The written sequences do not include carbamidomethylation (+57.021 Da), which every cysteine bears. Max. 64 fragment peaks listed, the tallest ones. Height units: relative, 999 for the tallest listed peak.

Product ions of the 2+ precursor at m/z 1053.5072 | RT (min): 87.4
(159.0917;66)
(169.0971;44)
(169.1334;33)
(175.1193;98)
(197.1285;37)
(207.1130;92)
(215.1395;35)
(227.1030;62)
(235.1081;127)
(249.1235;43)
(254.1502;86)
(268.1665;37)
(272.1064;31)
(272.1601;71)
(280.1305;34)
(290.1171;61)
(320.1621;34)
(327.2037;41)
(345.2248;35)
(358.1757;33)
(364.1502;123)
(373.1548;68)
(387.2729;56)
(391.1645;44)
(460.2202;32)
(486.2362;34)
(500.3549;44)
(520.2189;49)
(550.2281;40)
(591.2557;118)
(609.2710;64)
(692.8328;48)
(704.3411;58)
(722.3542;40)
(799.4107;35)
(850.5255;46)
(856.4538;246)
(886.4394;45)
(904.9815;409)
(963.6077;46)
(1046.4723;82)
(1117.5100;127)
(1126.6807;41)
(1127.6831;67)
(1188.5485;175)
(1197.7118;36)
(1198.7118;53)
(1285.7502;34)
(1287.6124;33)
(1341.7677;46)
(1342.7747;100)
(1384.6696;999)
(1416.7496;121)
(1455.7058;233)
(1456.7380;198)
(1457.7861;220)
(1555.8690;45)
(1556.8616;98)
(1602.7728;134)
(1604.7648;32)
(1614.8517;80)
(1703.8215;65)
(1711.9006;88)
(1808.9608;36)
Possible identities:
- ITGMTFAPVAACSSFGYGLR - firm
Mods: only the fixed ones
Elemental formula: C94H144N24O27S2
Intensity explained: 47%
Backbone bonds with an ion: 14 of 19
Source protein: Beta-ketoacyl synthase family protein (MXAN_5868, Q1D018)
Residues whose order the peaks leave open: I1-T2, S14-Y17, G18-L19
Annotation: 175.1193 -> y1 | 345.2248 -> y3 | 799.4107 -> y7 | 886.4394 -> y8 | 1046.4723 -> y9 | 1117.5100 -> y10 | 1188.5485 -> y11 | 1287.6124 -> y12 | 1384.6696 -> y13 | 692.8328 -> y13²⁺ | 1455.7058 -> y14 | 1602.7728 -> y15 | 1703.8215 -> y16 | 215.1395 -> b2 | 272.1601 -> b3 | 722.3542 -> b7 | 197.1285 -> b2-H2O | 254.1502 -> b3-H2O | 486.2362 -> b5-H2O | 704.3411 -> b7-H2O | 169.0971 -> int AP | 249.1235 -> int TF | 268.1665 -> int APV | 272.1064 -> int TGM-H2O | 290.1171 -> int TGM | 320.1621 -> int TFA | 391.1645 -> int TGMT
Apparently also in the isolation window: AYEWVDGSAYLNHVILVR, charge 2, m/z 1053.05; its peaks: 235.1081 -> b2 | 364.1502 -> b3 | 387.2729 -> y3 | 500.3549 -> y4 | 550.2281 -> b4 | 850.5255 -> y7 | 963.6077 -> y8 | 1126.6807 -> y9 | 1197.7118 -> y10 | 1341.7677 -> y12 | 1555.8690 -> y14

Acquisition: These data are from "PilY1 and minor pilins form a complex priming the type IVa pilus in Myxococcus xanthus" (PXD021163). Taxon: Myxococcus xanthus DK 1622. The sample: strain: DK1622 derivative. Digest: trypsin. The mass spectrometer used for acquisition was Q Exactive.